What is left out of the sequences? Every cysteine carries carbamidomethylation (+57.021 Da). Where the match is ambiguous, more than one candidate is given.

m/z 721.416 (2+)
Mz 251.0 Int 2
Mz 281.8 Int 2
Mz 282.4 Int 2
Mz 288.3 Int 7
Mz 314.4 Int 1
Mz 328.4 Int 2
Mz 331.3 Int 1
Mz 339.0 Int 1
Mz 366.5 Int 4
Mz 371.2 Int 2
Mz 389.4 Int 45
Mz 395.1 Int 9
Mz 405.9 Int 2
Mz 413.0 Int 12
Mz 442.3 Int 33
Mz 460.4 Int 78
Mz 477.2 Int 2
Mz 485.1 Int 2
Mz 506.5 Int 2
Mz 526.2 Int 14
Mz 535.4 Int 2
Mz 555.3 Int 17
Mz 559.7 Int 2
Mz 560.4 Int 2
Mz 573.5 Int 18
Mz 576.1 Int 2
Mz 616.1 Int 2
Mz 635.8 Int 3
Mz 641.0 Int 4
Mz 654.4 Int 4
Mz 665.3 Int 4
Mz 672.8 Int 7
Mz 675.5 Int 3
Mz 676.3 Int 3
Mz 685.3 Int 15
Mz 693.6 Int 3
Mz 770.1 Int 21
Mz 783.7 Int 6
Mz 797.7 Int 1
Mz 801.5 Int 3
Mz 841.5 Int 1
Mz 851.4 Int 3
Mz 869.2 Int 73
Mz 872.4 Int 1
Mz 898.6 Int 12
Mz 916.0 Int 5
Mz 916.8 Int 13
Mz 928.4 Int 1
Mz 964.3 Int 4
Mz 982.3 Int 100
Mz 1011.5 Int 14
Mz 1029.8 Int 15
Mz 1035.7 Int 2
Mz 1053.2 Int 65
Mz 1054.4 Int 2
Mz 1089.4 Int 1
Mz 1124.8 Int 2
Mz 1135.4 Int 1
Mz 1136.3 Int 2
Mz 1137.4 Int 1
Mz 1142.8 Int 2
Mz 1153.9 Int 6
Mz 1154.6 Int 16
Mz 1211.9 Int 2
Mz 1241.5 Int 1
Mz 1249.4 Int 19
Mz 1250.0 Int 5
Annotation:
y2 +IR 288.3
y3 +T 389.4
y4 +A 460.4
y5 +I 573.5
y7 +EV 801.5
y8 +D 916.8
y9 +L 1029.8
y10 +I 1142.8
b4 413.0
b5 +L 526.2
b8 +DEV 869.2
b9 +I 982.3
b11 +AT 1154.6
y3-H2O 371.2
y4-H2O 442.3
y5-H2O 555.3
y6-H2O 654.4
y7-H2O 783.7
y8-H2O 898.6
y9-H2O 1011.5
y10-H2O 1124.8
y11-H2O 1211.9
b4-H2O 395.1
b8-H2O 851.4
Peptide matches:
1) [Formyl]-ALSILDEVIATIR | 90%
Modified residues: formylation on the N-terminus
Chemical formula: C64H112N16O21
Calculated monoisotopic mass: 1440.8188 Da
Explained intensity: 70%
Observed mass: 1440.817 Da
Residues the ladder does not order: A1-S3, E7-V8, I12-R13

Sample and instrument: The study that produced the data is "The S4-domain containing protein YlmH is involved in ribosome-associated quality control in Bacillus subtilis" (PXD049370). Organism: Bacillus subtilis subsp. subtilis str. 168. The study looks for new ribosome rescue factors in Bacillus subtilis and identifies YlmH as a ribosome-associated quality control factor. Proteomics of anti-FLAG pull-downs (YlmH-FLAG, other tagged proteins and an untagged control) confirmed that YlmH co-purifies with 50S ribosomal subunit proteins. Sample conditions: strain: 168; material: cells; medium: LB; extract: anti-FLAG affinity pull-down, in-gel tryptic digest. Proteins were proteolysed with trypsin. The mass spectrometer was Q Exactive Plus. Fragment m/z values are accurate only to about 0.5.